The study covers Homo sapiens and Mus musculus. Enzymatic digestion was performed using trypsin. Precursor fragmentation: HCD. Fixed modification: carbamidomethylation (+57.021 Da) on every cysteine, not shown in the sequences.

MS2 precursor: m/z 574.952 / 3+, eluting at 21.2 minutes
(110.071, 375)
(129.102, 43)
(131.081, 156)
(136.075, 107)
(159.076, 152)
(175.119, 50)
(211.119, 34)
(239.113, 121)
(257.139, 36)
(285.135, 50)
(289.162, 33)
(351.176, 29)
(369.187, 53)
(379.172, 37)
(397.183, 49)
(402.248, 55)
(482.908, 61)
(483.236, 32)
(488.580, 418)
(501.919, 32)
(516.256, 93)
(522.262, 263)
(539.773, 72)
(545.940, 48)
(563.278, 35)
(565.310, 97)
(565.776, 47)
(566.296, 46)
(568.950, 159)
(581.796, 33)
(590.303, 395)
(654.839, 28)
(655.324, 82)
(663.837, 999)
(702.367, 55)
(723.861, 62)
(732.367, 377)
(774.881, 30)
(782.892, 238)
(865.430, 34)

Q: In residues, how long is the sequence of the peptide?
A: A total of 15 residues.

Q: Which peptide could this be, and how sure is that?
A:
1. SATHFTGRYHYLGGR, probability 0.99

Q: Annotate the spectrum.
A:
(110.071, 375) imm(H)
(129.102, 43) unassigned
(131.081, 156) a2
(136.075, 107) imm(Y)
(159.076, 152) b2
(175.119, 50) y1
(211.119, 34) int TH-CO
(239.113, 121) int TH
(257.139, 36) int HF-CO
(285.135, 50) int HF
(289.162, 33) y3
(351.176, 29) unassigned
(369.187, 53) a4
(379.172, 37) b4-H2O
(397.183, 49) b4
(402.248, 55) y4
(482.908, 61) unassigned
(483.236, 32) unassigned
(488.580, 418) y12(3+)
(501.919, 32) unassigned
(516.256, 93) unassigned
(522.262, 263) y13(3+)
(539.773, 72) unassigned
(545.940, 48) y14(3+)
(563.278, 35) unassigned
(565.310, 97) y5
(565.776, 47) unassigned
(566.296, 46) unassigned
(568.950, 159) prec-H2O(3+)
(581.796, 33) y10-NH3(2+)
(590.303, 395) y10(2+)
(654.839, 28) y11-H2O(2+)
(655.324, 82) y11-NH3(2+)
(663.837, 999) y11(2+)
(702.367, 55) y6
(723.861, 62) y12-NH3(2+)
(732.367, 377) y12(2+)
(774.881, 30) unassigned
(782.892, 238) y13(2+)
(865.430, 34) y7